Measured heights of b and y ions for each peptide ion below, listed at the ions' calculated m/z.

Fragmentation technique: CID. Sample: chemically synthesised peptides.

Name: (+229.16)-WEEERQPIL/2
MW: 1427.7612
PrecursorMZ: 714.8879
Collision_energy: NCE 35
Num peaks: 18
245.186 20 y2
342.239 60 y3
416.250 140 b1
442.745 20 y7(2+)
470.297 40 y4
480.243 470 b5(2+)
544.272 390 b6(2+)
545.292 330 b2
592.799 260 b7(2+)
626.398 300 y5
649.341 999 b8(2+)
674.335 659 b3
755.441 579 y6
803.377 300 b4
884.484 240 y7
959.478 220 b5
1013.526 190 y8
1087.537 70 b6

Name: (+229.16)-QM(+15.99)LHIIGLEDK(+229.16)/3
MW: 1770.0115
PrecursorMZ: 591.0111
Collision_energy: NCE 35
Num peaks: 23
358.229 20 b1
376.276 270 y1
378.207 999 b4(2+)
434.749 789 b5(2+)
452.271 50 y6(2+)
491.303 809 y2
505.264 70 b2
508.813 50 y7(2+)
519.802 779 b7(2+)
576.344 330 b8(2+)
577.343 40 y8(2+)
618.348 180 b3
620.345 519 y3
633.885 10 y9(2+)
640.865 350 b9(2+)
698.379 200 b10(2+)
707.402 10 y10(2+)
733.429 250 y4
755.407 240 b4
790.451 959 y5
868.491 70 b5
903.535 539 y6
1016.619 70 y7

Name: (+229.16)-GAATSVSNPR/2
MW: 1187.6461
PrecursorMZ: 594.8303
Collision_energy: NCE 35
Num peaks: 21
175.119 70 y1
272.172 200 y2
287.192 60 b1
330.177 80 y6(2+)
358.229 90 b2
386.215 180 y3
416.220 200 y8(2+)
429.266 130 b3
451.738 90 y9(2+)
473.247 190 y4
530.314 310 b4
572.315 999 y5
617.346 130 b5
659.347 170 y6
716.414 170 b6
760.395 170 y7
803.446 310 b7
831.432 120 y8
902.469 70 y9
917.489 509 b8
1014.542 160 b9

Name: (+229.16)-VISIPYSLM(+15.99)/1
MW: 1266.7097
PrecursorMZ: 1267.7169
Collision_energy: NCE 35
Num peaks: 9
442.323 200 b2
529.233 490 y4
626.285 450 y5
642.439 999 b4
739.370 30 y6
826.401 10 y7
902.555 110 b6
989.587 170 b7
1102.671 210 b8

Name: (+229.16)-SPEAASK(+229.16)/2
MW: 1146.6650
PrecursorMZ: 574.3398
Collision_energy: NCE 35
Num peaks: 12
317.202 420 b1
376.276 120 y1
416.242 70 y6(2+)
463.308 150 y2
534.345 140 y3
543.298 230 b3
605.382 290 y4
614.335 80 b4
685.372 90 b5
734.425 40 y5
772.404 60 b6
831.477 999 y6

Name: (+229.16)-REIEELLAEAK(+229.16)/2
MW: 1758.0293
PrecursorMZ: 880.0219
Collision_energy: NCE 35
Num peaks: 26
376.276 400 y1
386.271 190 b1
443.745 30 b5(2+)
447.313 789 y2
500.287 10 b6(2+)
515.314 90 b2
556.829 50 b7(2+)
576.355 310 y3
592.348 80 b8(2+)
628.398 100 b3
647.393 470 y4
656.869 170 b9(2+)
692.388 70 b10(2+)
757.441 679 b4
760.477 350 y5
873.561 470 y6
886.483 200 b5
999.567 230 b6
1002.603 659 y7
1112.651 370 b7
1131.646 130 y8
1183.688 360 b8
1244.730 230 y9
1312.731 999 b9
1373.773 320 y10
1383.768 350 b10

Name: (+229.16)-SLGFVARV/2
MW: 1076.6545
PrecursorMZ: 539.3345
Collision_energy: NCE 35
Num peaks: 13
274.187 20 y2
317.202 140 b1
345.224 140 y3
430.286 100 b2
444.293 40 y4
480.795 999 b7(2+)
487.308 120 b3
591.361 50 y5
634.376 450 b4
648.383 220 y6
733.445 549 b5
761.467 200 y7
804.482 350 b6

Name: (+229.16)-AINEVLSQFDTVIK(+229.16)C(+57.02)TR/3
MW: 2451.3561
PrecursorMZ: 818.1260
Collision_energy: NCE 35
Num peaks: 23
301.207 71 b1
528.334 71 b3
553.831 999 y7(2+)
657.377 285 b4
684.879 71 y9(2+)
756.445 357 b5
792.424 143 y11(2+)
793.455 143 y4
848.966 143 y12(2+)
869.529 285 b6
898.501 214 y13(2+)
906.539 143 y5
956.561 143 b7
963.022 71 y14(2+)
1009.090 143 b14(2+)
1020.043 214 y15(2+)
1076.585 214 y16(2+)
1084.620 71 b8
1106.655 143 y7
1139.630 214 b16(2+)
1221.682 143 y8
1346.715 357 b10
1368.751 71 y9

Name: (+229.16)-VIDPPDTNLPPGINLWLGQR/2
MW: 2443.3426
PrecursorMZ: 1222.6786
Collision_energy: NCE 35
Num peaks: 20
442.323 50 b2
473.283 10 y4
557.350 999 b3
659.362 20 y5
772.446 10 y6
866.482 100 b6
886.489 30 y7
944.507 190 y17(2+)
1056.595 20 y9
1081.573 40 b8
1153.648 40 y10
1194.657 120 b9
1250.700 350 y11
1363.784 40 y12
1477.827 30 y13
1558.868 10 b13
1578.875 210 y14
1693.902 70 y15
1790.955 20 y16
1888.008 889 y17

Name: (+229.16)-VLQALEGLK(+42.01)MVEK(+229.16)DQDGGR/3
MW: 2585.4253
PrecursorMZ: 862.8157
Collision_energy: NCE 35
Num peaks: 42
289.162 210 y3
329.239 90 b1
404.189 20 y4
442.323 70 b2
502.770 90 y7(2+)
532.247 200 y5
567.291 10 y8(2+)
570.381 140 b3
612.382 30 b9(2+)
616.825 20 y9(2+)
641.418 140 b4
647.274 50 y6
682.346 40 y10(2+)
727.436 20 b11(2+)
754.502 130 b5
767.398 60 y11(2+)
823.940 30 y12(2+)
852.451 70 y13(2+)
883.545 170 b6
916.972 60 y14(2+)
940.567 100 b7
970.586 110 b13(2+)
973.514 90 y15(2+)
1004.532 60 y7
1009.033 140 y16(2+)
1028.100 759 b14(2+)
1053.651 100 b8
1073.062 60 y17(2+)
1092.129 30 b15(2+)
1129.604 360 y18(2+)
1133.575 50 y8
1149.643 999 b16(2+)
1178.153 30 b17(2+)
1206.664 120 b18(2+)
1223.756 70 b9
1232.643 40 y9
1354.797 30 b10
1363.684 50 y10
1453.865 20 b11
1533.789 20 y11
1582.908 30 b12
1703.895 10 y13

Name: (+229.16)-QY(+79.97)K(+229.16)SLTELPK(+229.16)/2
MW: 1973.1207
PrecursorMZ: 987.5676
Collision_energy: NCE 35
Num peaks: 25
358.229 20 b1
376.276 390 y1
473.328 679 y2
579.820 20 b5(2+)
586.413 270 y3
601.258 30 b2
630.344 10 b6(2+)
687.442 30 y8(2+)
694.865 70 b7(2+)
715.455 90 y4
751.407 110 b8(2+)
799.933 50 b9(2+)
808.957 50 y9(2+)
816.503 130 y5
929.587 999 y6
958.516 100 b3
1016.619 70 y7
1045.548 50 b4
1158.632 90 b5
1259.680 10 b6
1373.877 20 y8
1388.723 270 b7
1501.807 559 b8
1598.859 40 b9
1616.906 50 y9

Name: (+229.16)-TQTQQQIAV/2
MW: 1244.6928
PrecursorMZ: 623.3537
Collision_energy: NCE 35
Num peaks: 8
302.207 200 y3
459.276 200 b2
558.325 200 y5
560.324 200 b3
688.383 400 b4
816.441 400 b5
944.500 999 b6
1057.584 400 b7

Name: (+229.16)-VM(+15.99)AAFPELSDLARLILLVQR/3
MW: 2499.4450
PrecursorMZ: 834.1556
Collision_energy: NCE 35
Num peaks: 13
597.906 999 y10(2+)
755.477 666 y13(2+)
765.417 166 b5
854.582 166 y7
942.059 166 y16(2+)
991.512 166 b7
993.568 333 b16(2+)
1013.096 166 y18(2+)
1050.110 333 b17(2+)
1086.614 333 y19(2+)
1104.596 166 b8
1163.674 166 b19(2+)
1306.655 166 b10

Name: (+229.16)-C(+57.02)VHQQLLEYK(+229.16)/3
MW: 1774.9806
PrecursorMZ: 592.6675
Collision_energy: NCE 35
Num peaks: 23
313.668 30 b3(2+)
376.276 320 y1
377.697 300 b4(2+)
390.201 40 b1
441.726 839 b5(2+)
489.269 70 b2
498.268 999 b6(2+)
511.808 10 y6(2+)
539.339 759 y2
554.810 639 b7(2+)
575.837 40 y7(2+)
619.332 769 b8(2+)
626.328 320 b3
644.367 20 y8(2+)
668.382 729 y3
693.901 30 y9(2+)
700.863 170 b9(2+)
754.387 110 b4
781.466 599 y4
882.445 20 b5
894.550 200 y5
995.529 20 b6
1022.608 40 y6